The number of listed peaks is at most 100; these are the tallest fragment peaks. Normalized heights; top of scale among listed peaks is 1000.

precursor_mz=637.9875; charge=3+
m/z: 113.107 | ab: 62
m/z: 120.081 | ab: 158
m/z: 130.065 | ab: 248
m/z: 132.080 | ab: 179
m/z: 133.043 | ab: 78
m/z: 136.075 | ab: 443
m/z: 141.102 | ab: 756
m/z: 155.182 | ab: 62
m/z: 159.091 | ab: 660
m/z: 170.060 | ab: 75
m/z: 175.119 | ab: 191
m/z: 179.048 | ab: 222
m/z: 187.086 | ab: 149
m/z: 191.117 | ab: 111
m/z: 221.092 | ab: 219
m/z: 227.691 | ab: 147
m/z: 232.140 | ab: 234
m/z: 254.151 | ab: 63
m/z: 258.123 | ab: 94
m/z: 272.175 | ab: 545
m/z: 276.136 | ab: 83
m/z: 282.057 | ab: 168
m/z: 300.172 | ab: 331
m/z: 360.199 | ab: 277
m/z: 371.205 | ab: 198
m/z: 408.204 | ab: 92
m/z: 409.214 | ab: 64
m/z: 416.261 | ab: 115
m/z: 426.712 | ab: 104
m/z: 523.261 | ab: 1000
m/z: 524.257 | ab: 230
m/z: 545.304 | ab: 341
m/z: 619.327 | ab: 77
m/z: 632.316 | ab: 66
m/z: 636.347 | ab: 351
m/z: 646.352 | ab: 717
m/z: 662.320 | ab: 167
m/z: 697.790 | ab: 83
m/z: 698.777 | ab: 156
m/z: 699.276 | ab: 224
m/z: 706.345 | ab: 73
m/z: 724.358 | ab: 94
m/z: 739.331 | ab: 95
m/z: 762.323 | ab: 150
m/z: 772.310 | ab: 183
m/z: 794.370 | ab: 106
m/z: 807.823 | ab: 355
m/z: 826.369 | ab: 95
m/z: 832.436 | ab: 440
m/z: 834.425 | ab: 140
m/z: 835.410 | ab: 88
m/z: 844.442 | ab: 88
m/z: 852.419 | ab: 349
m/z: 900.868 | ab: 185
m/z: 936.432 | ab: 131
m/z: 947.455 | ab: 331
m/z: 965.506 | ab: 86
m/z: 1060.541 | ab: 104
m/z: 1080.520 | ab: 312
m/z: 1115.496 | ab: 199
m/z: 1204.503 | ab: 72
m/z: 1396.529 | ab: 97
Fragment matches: 175.119 [y1] | 416.261 [y3] | 545.304 [y4] | 646.352 [y5] | 832.436 [y6] | 947.455 [y7] | 1060.541 [y8] | 724.358 [b7] | 852.419 [b8] | 426.712 [b8^2] | 965.506 [b9] | 1080.520 [b10] | 408.204 [y6-17^2] | 706.345 [b7-18] | 632.316 [prec-17^3] | 159.091 [Imm-W]
Top candidate: LGEHSLSQLDWTEQIR
Match probability: 0.99
Alternative assignments: nothing close
Calculated monoisotopic mass: 1910.9486 Da
Mass error: -4.2 ppm
Explained intensity: 31%
Neutral mass: 1910.941 Da
Residues whose order the peaks leave open: L1-S7, Q14-I15

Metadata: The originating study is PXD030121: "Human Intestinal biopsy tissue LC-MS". The sample comes from Homo sapiens. Proteins were digested with trypsin. Acquisition: HCD on Orbitrap Exploris 480.